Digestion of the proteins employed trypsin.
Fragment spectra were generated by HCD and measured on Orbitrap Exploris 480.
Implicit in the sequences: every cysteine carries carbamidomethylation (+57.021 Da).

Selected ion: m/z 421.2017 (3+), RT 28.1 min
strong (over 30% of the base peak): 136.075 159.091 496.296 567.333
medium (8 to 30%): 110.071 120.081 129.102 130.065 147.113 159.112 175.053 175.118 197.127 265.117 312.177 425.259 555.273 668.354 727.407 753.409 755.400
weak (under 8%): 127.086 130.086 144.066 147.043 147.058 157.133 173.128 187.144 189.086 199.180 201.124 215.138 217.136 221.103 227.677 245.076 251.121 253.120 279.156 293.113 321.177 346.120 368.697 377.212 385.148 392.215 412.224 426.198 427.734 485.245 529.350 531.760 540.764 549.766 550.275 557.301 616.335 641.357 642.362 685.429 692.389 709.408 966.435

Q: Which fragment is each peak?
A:
110.071  Imm-H
136.075  Imm-Y
159.091  Imm-W
175.118  y1
245.076  ED internal
265.117  a2
293.113  b2
312.177  y2
346.120  EDT internal
368.697  y6-NH3(2+)
377.212  y6(2+)
425.259  y3
427.734  y7(2+)
485.245  y8(2+)
496.296  y4
540.764  y9-H2O(2+)
549.766  y9(2+)
567.333  y5
753.409  y6

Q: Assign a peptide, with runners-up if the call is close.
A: YEDTWAALHR [0.99]

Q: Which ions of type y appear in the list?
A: y1, y2, y3, y4, y5, y6, y7, y8 and y9.

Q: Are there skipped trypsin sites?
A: None were missed.

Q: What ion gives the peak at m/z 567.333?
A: The ion y5 accounts for m/z 567.333: the last 5 residues (AALHR), charge 1+.